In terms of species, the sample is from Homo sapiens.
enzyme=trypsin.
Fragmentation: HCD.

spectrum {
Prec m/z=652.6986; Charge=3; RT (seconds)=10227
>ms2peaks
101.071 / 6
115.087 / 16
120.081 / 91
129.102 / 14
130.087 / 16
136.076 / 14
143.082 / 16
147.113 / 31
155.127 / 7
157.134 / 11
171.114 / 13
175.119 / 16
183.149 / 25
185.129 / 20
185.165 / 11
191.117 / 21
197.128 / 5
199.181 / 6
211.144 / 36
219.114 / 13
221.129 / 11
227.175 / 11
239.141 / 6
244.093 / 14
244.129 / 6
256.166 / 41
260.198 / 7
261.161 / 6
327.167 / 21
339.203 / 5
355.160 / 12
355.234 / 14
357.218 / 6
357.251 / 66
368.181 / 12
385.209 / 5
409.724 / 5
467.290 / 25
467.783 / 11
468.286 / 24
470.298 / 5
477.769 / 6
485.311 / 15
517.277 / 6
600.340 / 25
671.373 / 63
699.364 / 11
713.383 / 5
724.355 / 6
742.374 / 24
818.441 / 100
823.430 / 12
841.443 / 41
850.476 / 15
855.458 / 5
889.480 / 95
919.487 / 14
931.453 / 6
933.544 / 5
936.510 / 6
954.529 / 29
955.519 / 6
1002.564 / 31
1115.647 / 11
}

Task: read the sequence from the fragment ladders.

Precursor m/z 652.6986 at 3+ works out to 1955.074 Da neutral mass.

y series | from C-terminus | start H2O + H+ (19.018):
y1 147.113: +128.095 = K
y2 260.198: +113.085 = L/I
y3 357.251: +97.053 = P
y4 485.311: +128.060 = Q
y5 600.340: +115.029 = D
y6 671.373: +71.033 = A
y7 818.441: +147.068 = F
y8 889.480: +71.039 = A
y9 1002.564: +113.084 = L/I
y10 1115.647: +113.083 = L/I
Difference between MH+ and the last y ion: 840.43 = a stretch of undetermined residues

Series: b; read from: N-terminus; start: a proton (1.007):
b2 143.082: +142.075 = possibly A + A
b3 256.166: +113.084 = L/I
b4 355.234: +99.068 = V
b? 742.374: +387.140 = a stretch of undetermined residues
b? 841.443: +99.069 = V
b? 954.529: +113.086 = L/I

Sequence with mass gaps: [142.075]LV[387.140]VLLAFADQPLK. L = Leu or Ile.

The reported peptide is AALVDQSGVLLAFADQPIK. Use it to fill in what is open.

Gap 142.075 -> AA (142.074)
Gap 387.140 -> DQSG (387.139)
Calculated mass 1955.073 Da; observed 1955.074 Da.

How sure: almost certain, 99%
Ion assignments:
imm(Q): 101.071
a2: 115.087
imm(F): 120.081
y1-H2O: 129.102
y1-NH3: 130.087
b2: 143.082
y1: 147.113
internal-AL-CO: 157.134
internal-PI-CO: 183.149
internal-AL: 185.129
internal-AF-CO: 191.117
internal-LL-CO: 199.181
internal-PI: 211.144
internal-AF: 219.114
internal-LL: 227.175
internal-DQ: 244.093
internal-SGV: 244.129
b3: 256.166
y2: 260.198
internal-QPI: 339.203
b4: 355.234
y3: 357.251
y7^2+: 409.724
y4-NH3: 468.286
y4: 485.311
y5: 600.340
y6: 671.373
b8: 742.374
y7: 818.441
b9-H2O: 823.430
b9: 841.443
y8: 889.480
b10-H2O: 936.510
b10: 954.529
y9: 1002.564
y10: 1115.647